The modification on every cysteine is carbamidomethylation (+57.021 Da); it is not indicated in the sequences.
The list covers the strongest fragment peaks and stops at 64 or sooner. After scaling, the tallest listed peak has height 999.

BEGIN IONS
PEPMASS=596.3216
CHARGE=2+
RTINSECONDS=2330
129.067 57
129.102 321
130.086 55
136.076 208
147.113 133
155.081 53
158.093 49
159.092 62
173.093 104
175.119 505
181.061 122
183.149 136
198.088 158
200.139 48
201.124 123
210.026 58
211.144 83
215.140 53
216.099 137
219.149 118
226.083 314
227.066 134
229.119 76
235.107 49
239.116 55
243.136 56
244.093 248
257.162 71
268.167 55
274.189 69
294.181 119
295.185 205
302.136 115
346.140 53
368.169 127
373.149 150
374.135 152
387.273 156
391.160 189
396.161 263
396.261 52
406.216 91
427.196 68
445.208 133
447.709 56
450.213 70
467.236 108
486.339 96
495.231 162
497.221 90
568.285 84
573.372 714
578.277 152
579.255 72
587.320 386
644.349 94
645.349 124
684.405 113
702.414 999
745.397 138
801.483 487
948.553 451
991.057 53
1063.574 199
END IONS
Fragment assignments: 175.119 = y1 +R, 274.189 = y2 +V, 387.273 = y3 +L, 486.339 = y4 +V, 573.372 = y5 +S, 702.414 = y6 +E, 801.483 = y7 +V, 948.553 = y8 +F, 1063.574 = y9 +D, 244.093 = b2 +QD, 391.160 = b3 +F, 158.093 = y1-17, 257.162 = y2-17, 684.405 = y6-18, 226.083 = b2-18, 227.066 = b2-17, 373.149 = b3-18, 374.135 = b3-17, 216.099 = a2, 587.320 = parent-18^2+, 201.124 = VE-28 internal, 229.119 = VE internal
Match: QDFVESVLVR
Posterior probability: 99%
Other possibilities: none found
Chemical formula: C53H86N14O17 | Precursor error: -0.7 ppm | Matched intensity: 57% | Cleavages seen: 9 of 9 | From protein: Target of Myb1 membrane trafficking protein (TOM1, O60784) | Protein positions: 92-101 | Observed mass: 1190.629 Da | Cleavage: one end was not made by the enzyme

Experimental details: Organism: Homo sapiens. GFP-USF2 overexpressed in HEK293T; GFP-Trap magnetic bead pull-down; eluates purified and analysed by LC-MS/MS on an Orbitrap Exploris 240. Cleavage enzyme: trypsin. Measured on Orbitrap Exploris 240 (HCD).